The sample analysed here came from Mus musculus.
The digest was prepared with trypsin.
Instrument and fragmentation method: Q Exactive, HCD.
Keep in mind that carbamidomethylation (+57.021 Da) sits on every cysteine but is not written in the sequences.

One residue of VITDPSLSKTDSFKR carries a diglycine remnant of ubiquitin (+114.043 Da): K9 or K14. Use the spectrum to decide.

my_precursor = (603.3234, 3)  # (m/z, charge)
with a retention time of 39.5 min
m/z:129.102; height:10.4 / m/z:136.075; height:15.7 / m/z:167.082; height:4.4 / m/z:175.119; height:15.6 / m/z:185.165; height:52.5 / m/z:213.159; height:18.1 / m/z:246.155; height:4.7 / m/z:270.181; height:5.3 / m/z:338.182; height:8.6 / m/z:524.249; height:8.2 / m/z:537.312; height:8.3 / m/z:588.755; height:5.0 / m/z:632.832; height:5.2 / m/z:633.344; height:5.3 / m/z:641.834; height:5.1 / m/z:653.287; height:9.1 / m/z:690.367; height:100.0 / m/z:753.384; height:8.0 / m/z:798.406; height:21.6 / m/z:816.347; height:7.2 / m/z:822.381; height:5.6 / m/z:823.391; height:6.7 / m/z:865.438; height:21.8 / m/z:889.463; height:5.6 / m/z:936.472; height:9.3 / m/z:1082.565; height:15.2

The location is K9: VITDPSLSK[+114.0429]TDSFKR. A fit to y4 at 537.312 and y6 at 753.384 is obtained with K9 and not with K14.

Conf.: almost certain, 98%
Explained peaks:
690.367 → y11++
185.165 → a2
798.406 → y13++
213.159 → b2
175.119 → y1
1082.565 → y8
537.312 → y4
753.384 → y6
632.832 → y10-H2O++
641.834 → y10++